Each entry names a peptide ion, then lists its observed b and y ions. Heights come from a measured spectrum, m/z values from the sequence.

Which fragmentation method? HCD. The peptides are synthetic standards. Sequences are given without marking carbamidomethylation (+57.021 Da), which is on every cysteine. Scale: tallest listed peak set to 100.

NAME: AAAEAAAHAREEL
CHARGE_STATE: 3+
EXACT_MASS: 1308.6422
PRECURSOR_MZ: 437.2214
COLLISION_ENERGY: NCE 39
132.102;9 y1,
143.081;100 b2,
214.119;13 b3,
343.161;14 b4,
377.696;55 y6++,
413.214;16 y7++,
414.198;3 b5,
448.733;13 y8++,
484.251;14 y9++,
546.288;17 y4,
548.773;4 y10++,
584.291;2 y11++,
617.325;73 y5,
754.384;64 y6,
825.421;54 y7,
896.458;39 y8,
967.496;38 y9,
1096.538;5 y10
END

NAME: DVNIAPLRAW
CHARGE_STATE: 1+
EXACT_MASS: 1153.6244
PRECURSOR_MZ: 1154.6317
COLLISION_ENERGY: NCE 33
205.097;3 y1,
215.103;7 b2,
276.134;1 y2,
329.146;44 b3,
432.235;6 y3,
442.230;23 b4,
513.267;11 b5,
610.320;2 b6,
642.372;21 y5,
713.409;16 y6,
826.493;7 y7,
879.505;26 b8,
940.536;5 y8,
950.542;10 b9,
1039.605;100 y9
END

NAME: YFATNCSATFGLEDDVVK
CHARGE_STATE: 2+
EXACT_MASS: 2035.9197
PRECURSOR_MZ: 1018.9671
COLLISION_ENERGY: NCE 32
147.113;18 y1,
246.181;26 y2,
311.139;100 b2,
345.250;13 y3,
382.176;32 b3,
460.277;27 y4,
483.224;8 b4,
575.304;25 y5,
597.267;11 b5,
704.346;28 y6,
757.297;4 b6,
817.430;13 y7,
874.452;66 y8,
915.367;1 b8,
1016.414;1 b9,
1021.520;39 y9,
1122.568;46 y10,
1193.605;25 y11,
1280.637;39 y12,
1440.667;20 y13,
1554.710;15 y14,
1655.758;11 y15,
1726.795;6 y16
END

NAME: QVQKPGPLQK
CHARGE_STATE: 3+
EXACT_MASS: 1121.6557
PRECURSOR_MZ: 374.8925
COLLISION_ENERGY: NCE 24
147.113;15 y1,
228.134;11 b2,
243.158;18 y4++,
275.171;8 y2,
320.195;54 y6++,
384.242;67 y7++,
388.255;11 y3,
424.753;3 b8++,
448.272;43 y8++,
485.308;28 y4,
488.782;16 b9++,
497.806;15 y9++,
542.330;23 y5,
639.382;100 y6,
767.477;7 y7
END

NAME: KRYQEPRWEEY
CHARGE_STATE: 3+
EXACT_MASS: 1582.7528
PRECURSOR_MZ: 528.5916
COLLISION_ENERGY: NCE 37
182.081;100 y1,
224.637;3 b3++,
285.203;8 b2,
448.267;6 b3,
479.764;29 b7++,
572.804;16 b8++,
576.325;8 b4,
637.325;72 b9++,
701.847;43 b10++,
705.368;39 b5,
728.336;4 y10++,
879.400;16 y6
END

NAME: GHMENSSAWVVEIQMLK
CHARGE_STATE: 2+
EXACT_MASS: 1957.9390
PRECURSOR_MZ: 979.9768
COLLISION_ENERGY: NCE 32
147.113;11 y1,
195.088;100 b2,
260.197;11 y2,
326.128;43 b3,
391.237;16 y3,
455.171;17 b4,
500.701;3 b9++,
519.296;17 y4,
550.235;6 b10++,
569.214;9 b5,
599.769;4 b11++,
632.380;18 y5,
656.246;8 b6,
664.290;5 b12++,
743.278;4 b7,
761.423;17 y6,
814.315;14 b8,
850.382;2 b15++,
860.491;18 y7,
951.466;2 y16++,
959.559;18 y8,
1000.394;16 b9,
1099.463;15 b10,
1145.639;13 y9,
1198.531;10 b11,
1216.676;9 y10,
1303.708;9 y11,
1327.574;12 b12,
1390.740;8 y12,
1440.658;4 b13,
1504.783;8 y13,
1568.716;3 b14,
1633.825;10 y14,
1764.866;9 y15
END

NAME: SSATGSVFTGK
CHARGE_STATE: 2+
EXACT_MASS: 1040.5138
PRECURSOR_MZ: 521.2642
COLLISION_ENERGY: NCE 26
147.113;9 y1,
175.071;79 b2,
246.108;26 b3,
347.156;23 b4,
434.232;47 y9++,
638.351;21 y6,
695.372;54 y7,
796.420;100 y8,
867.457;38 y9
END

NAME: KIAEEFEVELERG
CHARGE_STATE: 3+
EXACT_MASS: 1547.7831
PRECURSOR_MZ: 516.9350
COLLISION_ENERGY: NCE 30
232.140;12 y2,
237.637;4 y4++,
242.186;3 b2,
313.223;3 b3,
351.693;7 y6++,
359.692;1 b6++,
361.183;28 y3,
424.213;2 b7++,
442.266;6 b4,
474.267;69 y4,
571.309;33 b5,
603.310;100 y5,
659.332;1 b11++,
702.378;47 y6,
718.377;30 b6,
831.421;9 y7,
847.420;56 b7,
946.488;11 b8,
1075.531;4 b9
END

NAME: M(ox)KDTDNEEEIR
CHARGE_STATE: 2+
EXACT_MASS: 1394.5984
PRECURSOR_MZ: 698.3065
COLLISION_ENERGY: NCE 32
175.119;16 y1,
276.138;24 b2,
288.203;24 y2,
391.165;17 b3,
417.246;9 y3,
546.288;11 y4,
607.239;6 b5,
624.789;13 y10++,
675.331;8 y5,
789.374;27 y6,
904.401;20 y7,
1005.448;52 y8,
1120.475;100 y9,
1248.570;8 y10
END

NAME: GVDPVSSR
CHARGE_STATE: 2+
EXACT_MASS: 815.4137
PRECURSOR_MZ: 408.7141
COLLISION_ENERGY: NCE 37
157.097;25 b2,
175.119;40 y1,
262.151;6 y2,
272.124;5 b3,
273.156;17 y5++,
349.183;44 y3,
448.251;41 y4,
545.304;100 y5,
642.309;1 b7,
660.331;13 y6
END

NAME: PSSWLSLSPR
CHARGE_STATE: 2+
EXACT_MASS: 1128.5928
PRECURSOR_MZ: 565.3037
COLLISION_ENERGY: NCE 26
175.119;2 y1,
185.092;36 b2,
272.124;19 b3,
272.172;12 y2,
359.204;24 y3,
429.745;1 y7++,
458.203;20 b4,
472.288;18 y4,
559.320;100 y5,
571.287;18 b5,
658.320;4 b6,
672.404;70 y6,
771.404;3 b7,
858.483;32 y7,
945.515;74 y8,
1032.547;50 y9
END